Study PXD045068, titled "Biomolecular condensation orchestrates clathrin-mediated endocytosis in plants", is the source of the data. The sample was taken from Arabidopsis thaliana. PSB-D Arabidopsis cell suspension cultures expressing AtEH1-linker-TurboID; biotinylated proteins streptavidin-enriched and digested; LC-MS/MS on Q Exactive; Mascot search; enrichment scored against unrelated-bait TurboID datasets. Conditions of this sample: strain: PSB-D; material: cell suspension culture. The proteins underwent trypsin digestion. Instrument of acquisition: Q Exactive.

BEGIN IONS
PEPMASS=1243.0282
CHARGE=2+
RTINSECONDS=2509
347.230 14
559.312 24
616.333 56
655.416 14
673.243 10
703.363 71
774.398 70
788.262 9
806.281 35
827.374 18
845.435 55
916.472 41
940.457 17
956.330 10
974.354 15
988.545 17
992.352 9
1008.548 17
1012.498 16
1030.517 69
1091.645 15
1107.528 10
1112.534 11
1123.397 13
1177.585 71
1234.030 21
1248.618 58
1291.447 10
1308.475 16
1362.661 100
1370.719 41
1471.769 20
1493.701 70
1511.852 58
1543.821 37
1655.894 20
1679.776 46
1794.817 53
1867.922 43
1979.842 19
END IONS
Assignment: TN[Deamidated]GGSSGEDWMNAFNAAASGPDSLK (confidence 90%)
Molecular formula: C103H153N29O41S
Calculated monoisotopic mass: 2484.0499 Da
Bonds covered: 14 of 24
Measured neutral mass: 2484.042 Da
Peak labels:
347.230	y3+
559.312	y5+
616.333	y6+
703.363	y7+
774.398	y8+
845.435	y9+
916.472	y10+
1030.517	y11+
1177.585	y12+
1248.618	y13+
1362.661	y14+
1493.701	y15+
1679.776	y16+
1794.817	y17+
806.281	b9+
992.352	b10+
1123.397	b11+
1308.475	b13+
1012.498	y11-H2O+
673.243	b8-H2O+
788.262	b9-H2O+
974.354	b10-H2O+
1291.447	b13-NH3+
1234.030	precursor-H2O++